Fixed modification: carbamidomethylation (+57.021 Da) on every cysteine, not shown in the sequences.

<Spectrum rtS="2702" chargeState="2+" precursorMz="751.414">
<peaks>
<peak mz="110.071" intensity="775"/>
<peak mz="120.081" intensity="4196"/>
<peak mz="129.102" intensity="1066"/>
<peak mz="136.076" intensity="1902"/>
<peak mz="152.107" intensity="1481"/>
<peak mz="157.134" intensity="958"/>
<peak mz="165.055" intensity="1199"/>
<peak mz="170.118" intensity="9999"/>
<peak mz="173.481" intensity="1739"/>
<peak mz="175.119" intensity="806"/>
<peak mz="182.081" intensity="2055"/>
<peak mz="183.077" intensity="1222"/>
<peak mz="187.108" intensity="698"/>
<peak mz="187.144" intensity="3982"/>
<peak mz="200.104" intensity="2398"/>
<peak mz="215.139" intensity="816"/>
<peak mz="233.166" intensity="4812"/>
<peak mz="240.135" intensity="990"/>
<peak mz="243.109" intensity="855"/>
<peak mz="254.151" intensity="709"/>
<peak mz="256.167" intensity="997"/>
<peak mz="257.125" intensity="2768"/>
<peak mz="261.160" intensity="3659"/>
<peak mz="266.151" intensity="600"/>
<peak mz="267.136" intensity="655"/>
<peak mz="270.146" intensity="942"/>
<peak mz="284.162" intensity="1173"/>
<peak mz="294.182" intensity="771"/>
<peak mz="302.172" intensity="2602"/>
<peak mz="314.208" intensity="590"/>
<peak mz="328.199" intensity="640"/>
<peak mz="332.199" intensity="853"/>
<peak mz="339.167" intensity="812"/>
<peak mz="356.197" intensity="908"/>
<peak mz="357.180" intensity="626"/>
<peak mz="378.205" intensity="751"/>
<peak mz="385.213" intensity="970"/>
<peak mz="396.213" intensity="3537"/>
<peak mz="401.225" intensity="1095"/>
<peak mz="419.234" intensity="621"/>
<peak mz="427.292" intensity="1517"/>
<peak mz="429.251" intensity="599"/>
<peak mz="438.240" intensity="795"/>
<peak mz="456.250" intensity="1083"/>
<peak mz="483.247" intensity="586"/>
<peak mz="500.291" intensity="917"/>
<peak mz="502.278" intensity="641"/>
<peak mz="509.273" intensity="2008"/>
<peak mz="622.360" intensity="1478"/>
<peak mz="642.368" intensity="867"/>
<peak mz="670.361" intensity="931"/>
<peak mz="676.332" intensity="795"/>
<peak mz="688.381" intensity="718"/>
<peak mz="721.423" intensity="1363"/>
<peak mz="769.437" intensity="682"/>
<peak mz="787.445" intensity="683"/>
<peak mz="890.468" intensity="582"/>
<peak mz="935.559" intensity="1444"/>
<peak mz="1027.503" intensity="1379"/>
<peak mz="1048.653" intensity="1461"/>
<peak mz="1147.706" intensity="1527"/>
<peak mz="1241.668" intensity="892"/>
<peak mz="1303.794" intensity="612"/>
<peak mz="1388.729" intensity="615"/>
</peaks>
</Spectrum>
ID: FLASVSTVLTSK(hib)Y
P(correct): 0.45
Alternative assignments: FIASVSTVLTSK(hib)Y, probability 0.45
I/L variants: identical fragment masses.
Neutral mass: 1500.813 Da
Peak assignments under the best match: 120.081 -> imm. F; 136.076 -> imm. Y; 182.081 -> y1; 233.166 -> a2; 261.160 -> b2; 284.162 -> int. LTS-18; 302.172 -> int. LTS; 314.208 -> int. TVL; 332.199 -> b3; 378.205 -> y2-18; 396.213 -> y2; 401.225 -> b4-18; 419.234 -> b4; 483.247 -> y3; 500.291 -> b5-18; 787.445 -> b8-18; 1241.668 -> y11

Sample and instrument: organism=Mus musculus. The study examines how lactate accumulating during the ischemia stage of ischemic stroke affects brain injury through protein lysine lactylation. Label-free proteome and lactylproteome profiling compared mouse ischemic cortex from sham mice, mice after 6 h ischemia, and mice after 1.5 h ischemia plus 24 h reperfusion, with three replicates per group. Digested with trypsin. Tandem mass spectra were obtained on Q Exactive Plus by means of HCD fragmentation.